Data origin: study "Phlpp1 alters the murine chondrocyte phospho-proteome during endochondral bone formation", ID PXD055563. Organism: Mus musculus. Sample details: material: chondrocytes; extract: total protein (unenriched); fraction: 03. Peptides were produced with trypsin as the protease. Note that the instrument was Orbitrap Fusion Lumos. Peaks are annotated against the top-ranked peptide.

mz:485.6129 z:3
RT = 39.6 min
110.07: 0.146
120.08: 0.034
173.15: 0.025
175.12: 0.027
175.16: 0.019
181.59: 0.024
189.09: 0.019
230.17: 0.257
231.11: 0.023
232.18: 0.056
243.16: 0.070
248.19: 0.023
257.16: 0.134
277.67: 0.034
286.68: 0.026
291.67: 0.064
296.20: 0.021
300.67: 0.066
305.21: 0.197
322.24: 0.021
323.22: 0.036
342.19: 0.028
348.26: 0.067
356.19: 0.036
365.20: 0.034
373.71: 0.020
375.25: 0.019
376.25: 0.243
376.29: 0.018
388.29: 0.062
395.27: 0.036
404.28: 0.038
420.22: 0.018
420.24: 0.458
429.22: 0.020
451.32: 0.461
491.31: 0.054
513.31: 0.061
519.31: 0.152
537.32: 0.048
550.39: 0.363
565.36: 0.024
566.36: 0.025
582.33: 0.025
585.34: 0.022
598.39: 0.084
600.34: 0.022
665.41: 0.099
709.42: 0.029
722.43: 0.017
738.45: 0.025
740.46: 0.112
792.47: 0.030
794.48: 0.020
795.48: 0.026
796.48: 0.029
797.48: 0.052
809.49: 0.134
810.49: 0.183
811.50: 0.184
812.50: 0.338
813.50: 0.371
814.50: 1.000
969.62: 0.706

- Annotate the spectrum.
  110.07 imm(H), 120.08 imm(F), 257.16 b(2)^2, 291.67 b(3)-18^2, 300.67 b(3)^2, 305.21 whole tag, 348.26 a(1), 356.19 b(4)-18^2, 365.20 b(4)^2, 376.25 b(1), 420.22 b(5)-18^2, 429.22 b(5)^2, 451.32 y(1), 513.31 b(2), 582.33 b(3)-18, 598.39 y(2), 600.34 b(3), 709.42 y(3)-17

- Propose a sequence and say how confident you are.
  1. [+304.2071]-AHSEQFK[+304.2071] (confident, 99%)

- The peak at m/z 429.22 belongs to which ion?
  m/z 429.22 is assigned as b(5)^2, that is, the first 5 residues (AHSEQ), charge 2+.

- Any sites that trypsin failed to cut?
  No, none.

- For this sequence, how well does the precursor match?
  Referenced to the computed m/z of 485.6131, the error is -0.4 ppm.

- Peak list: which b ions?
  b1, b2, b3, b4 and b5.